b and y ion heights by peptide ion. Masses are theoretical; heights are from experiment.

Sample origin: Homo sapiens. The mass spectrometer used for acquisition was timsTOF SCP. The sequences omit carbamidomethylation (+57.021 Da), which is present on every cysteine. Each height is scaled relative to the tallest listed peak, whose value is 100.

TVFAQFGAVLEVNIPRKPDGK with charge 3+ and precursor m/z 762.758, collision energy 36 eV
201.12 49 b2
348.19 43 b3
419.23 56 b4
547.29 72 b5
683.40 23 y12++
694.36 31 b6
732.93 41 y13++
768.45 54 y14++
796.96 56 y15++
797.46 100 y7
870.49 36 y16++
934.52 43 y17++
936.03 37 b17++
970.04 37 y18++
1043.58 25 y19++

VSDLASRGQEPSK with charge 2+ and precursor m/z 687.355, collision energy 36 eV
302.13 93 b3
331.20 100 y3
415.22 97 b4
460.24 31 y4
486.26 74 b5
645.32 58 y6
729.39 51 b7
786.41 44 b8
801.42 82 y7
888.45 56 y8
914.47 18 b9
959.49 40 y9
1043.51 24 b10

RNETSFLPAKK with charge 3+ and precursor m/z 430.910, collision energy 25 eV
275.21 100 y2
346.24 21 y3
400.19 63 b3
443.30 95 y4
473.24 44 b8++
501.24 35 b4
556.38 49 y5
588.27 35 b5
703.45 30 y6
735.34 42 b6
848.43 41 b7

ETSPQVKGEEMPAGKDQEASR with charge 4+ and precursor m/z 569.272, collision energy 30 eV
333.19 45 y3
445.72 45 y8++
462.23 22 y4
478.74 57 b9++
481.24 39 y9++
529.76 100 y10++
590.29 28 y5
595.29 27 y11++
642.31 32 b6
705.32 27 y6
752.84 14 y14++
816.89 36 y15++
833.41 22 y7
890.43 19 y8
961.47 21 y9
1085.51 30 b10

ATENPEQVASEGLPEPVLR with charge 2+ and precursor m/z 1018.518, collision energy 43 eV
416.18 63 b4
484.32 48 y4
513.23 28 b5
613.37 34 y5
642.27 51 b6
710.42 100 y6
770.33 26 b7
823.50 29 y7
869.40 36 b8
880.53 73 y8
940.44 36 b9
1009.57 47 y9
1027.47 23 b10
1096.60 23 y10
1167.64 26 y11
1213.53 36 b12
1266.71 48 y12
1326.62 23 b13

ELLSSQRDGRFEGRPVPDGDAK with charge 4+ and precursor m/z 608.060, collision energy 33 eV
243.13 87 b2
333.18 16 y3
390.20 66 y4
399.70 96 y8++
506.26 100 y10++
602.28 73 y6
738.37 94 b13++
929.47 58 b8

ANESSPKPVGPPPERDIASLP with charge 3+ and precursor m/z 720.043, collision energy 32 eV
229.15 51 y2
402.16 58 b4
484.25 57 b10++
489.19 40 b5
596.32 82 y11++
624.83 100 y12++
714.34 43 b7
722.89 31 y14++
829.91 63 b16++
878.98 48 y17++
886.45 61 b17++
910.46 47 b9
965.49 58 b19++
967.48 29 b10
1022.03 61 b20++
1094.58 42 y10

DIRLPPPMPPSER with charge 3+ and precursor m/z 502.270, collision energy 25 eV
293.15 82 y5++
346.71 50 b6++
385.22 83 b3
395.23 68 b7++
488.25 61 y4
498.30 57 b4
585.30 61 y5
595.36 39 b5
638.85 100 y11++
813.39 35 y7
920.50 76 b8

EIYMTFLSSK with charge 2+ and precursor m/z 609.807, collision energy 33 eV
243.13 37 b2
321.18 12 y3
406.20 45 b3
434.26 100 y4
537.24 4 b4
581.33 41 y5
638.29 28 b5
682.38 66 y6
813.42 32 y7
976.48 48 y8

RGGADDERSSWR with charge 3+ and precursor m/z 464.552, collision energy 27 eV
361.20 44 y2
410.71 100 y6++
448.23 28 y3
457.22 59 b5
468.22 50 y7++
516.23 52 b10++
525.73 45 y8++
535.26 57 y4
572.24 89 b6
609.27 37 b11++
618.27 41 y11++
691.36 31 y5
857.39 4 b8
1217.53 21 b11

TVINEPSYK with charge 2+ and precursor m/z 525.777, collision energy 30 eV
314.21 37 b3
397.21 65 y3
428.25 21 b4
494.26 81 y4
623.30 42 y5
654.35 22 b6
737.35 100 y6
850.43 70 y7
904.44 26 b8
949.50 35 y8

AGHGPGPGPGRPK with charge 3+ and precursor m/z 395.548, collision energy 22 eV
266.12 46 b3
323.15 64 b4
354.71 16 y7++
420.20 54 b5
457.29 38 y4
460.26 63 y10++
477.22 100 b6
554.34 46 y5
557.30 54 y12++
611.36 44 y6
631.29 60 b8
708.42 45 y7

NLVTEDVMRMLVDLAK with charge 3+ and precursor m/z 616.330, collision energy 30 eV
228.13 81 b2
327.20 62 b3
331.23 40 y3
428.25 100 b4
446.26 57 y4
473.28 73 y8++
545.33 43 y5
557.29 56 b5
645.85 66 y11++
710.37 54 y12++
760.89 61 y13++
810.43 67 y14++
815.42 60 b14++
866.97 51 y15++
1175.66 28 y10